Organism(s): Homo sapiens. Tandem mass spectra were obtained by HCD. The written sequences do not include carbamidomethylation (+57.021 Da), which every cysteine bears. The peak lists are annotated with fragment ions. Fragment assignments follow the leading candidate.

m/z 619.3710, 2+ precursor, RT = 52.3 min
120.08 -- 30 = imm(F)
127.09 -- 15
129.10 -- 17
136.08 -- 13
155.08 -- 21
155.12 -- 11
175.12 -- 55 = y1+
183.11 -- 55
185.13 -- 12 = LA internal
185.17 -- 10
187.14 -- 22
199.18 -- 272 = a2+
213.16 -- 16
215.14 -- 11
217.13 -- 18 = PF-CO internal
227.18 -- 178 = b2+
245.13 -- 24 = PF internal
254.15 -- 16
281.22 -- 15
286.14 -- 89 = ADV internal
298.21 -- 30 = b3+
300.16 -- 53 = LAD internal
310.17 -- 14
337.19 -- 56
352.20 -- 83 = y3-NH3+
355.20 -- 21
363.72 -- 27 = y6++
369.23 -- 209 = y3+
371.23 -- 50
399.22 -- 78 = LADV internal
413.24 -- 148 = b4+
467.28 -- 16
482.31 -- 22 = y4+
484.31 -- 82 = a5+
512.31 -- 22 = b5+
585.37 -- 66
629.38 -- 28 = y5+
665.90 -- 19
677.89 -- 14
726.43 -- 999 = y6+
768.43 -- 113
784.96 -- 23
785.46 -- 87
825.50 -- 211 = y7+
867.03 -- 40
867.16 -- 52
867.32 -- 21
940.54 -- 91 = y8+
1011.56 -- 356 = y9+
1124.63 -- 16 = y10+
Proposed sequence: LLADVPFLPPR (confident, 99%)
PTMs: none
Formula: C60H96N14O14
Precursor mass error: +3.6 ppm
Bonds covered: 9 of 10
Source protein: Visual system homeobox 1 (VSX1, Q9NZR4)
Protein positions: 102-112
Organism: Homo sapiens
Precursor neutral mass: 1236.727 Da